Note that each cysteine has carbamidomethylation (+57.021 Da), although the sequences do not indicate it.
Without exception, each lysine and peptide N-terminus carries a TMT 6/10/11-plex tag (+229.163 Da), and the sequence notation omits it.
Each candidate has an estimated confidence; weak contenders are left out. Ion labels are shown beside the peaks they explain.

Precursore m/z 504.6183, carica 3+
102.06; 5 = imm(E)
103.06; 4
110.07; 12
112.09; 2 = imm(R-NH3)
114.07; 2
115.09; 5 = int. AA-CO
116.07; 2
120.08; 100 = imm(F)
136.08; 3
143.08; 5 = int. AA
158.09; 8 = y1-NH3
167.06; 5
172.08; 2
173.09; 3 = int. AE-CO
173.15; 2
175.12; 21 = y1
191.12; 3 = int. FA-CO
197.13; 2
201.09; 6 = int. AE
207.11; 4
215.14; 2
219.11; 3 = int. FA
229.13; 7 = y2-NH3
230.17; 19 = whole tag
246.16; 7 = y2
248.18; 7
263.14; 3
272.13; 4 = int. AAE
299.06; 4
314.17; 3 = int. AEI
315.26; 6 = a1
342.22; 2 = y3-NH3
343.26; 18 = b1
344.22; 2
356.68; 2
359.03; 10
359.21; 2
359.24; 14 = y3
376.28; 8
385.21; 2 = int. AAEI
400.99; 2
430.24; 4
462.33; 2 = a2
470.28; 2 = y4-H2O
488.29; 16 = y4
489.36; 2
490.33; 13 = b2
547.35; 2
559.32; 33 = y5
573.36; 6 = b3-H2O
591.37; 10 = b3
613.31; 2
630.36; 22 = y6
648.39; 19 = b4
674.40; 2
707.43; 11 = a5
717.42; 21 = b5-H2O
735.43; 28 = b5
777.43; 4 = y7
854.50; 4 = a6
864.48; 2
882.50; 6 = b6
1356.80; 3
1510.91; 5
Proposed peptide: LFTGSFAAEIAR
Confidence in the match: 99%
Calculated mass: 1510.8347 Da | Precursor error: -1.1 ppm | Cleavages seen: 11 of 11 | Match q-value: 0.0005 | From protein: Glutathione S-transferase (H16_A0252, Q0KF17) | Residues: 35-46 | Order not shown by the fragments: none

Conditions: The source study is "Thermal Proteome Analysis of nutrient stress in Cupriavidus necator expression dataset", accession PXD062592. The material is from Cupriavidus necator H16. The sample: strain: H16; material: cells. The protease here was trypsin. Note that the instrument was Q Exactive. Where isotope peaks gave a fragment's charge, it was converted to its singly charged m/z.